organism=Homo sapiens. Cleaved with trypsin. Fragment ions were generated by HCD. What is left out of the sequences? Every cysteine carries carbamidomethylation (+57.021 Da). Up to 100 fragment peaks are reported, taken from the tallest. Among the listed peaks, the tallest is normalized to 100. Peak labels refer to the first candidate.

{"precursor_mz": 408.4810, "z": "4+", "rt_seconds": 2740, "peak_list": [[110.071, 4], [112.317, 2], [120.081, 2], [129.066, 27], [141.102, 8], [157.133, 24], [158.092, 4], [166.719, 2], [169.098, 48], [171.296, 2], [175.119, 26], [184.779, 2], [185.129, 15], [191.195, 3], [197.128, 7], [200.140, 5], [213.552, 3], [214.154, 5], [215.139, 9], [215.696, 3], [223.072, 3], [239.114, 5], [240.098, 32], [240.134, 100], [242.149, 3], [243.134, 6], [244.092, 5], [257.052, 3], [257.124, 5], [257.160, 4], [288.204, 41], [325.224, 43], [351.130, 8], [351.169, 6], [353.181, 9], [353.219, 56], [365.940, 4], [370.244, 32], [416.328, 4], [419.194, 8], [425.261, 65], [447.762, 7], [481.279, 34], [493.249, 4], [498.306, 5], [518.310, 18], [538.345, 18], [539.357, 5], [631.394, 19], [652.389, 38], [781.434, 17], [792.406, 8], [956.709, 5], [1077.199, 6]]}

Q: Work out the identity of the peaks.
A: 175.119 -> y1 | 288.204 -> y2 | 425.261 -> y3 | 538.345 -> y4 | 652.389 -> y5 | 781.434 -> y6 | 447.762 -> y7^2 | 169.098 -> b2 | 240.134 -> b3 | 353.219 -> b4 | 481.279 -> b5 | 158.092 -> y1-NH3 | 141.102 -> a2 | 325.224 -> a4 | 157.133 -> internal AL-CO | 185.129 -> internal AL | 214.154 -> internal LQ-CO | 215.139 -> internal LE-CO | 242.149 -> internal LQ | 243.134 -> internal LE | 244.092 -> internal EN | 257.124 -> internal QQ | 110.071 -> immonium H

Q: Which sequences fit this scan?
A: PAALQQQLENIHLR (99%)

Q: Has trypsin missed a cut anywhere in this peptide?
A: No missed sites.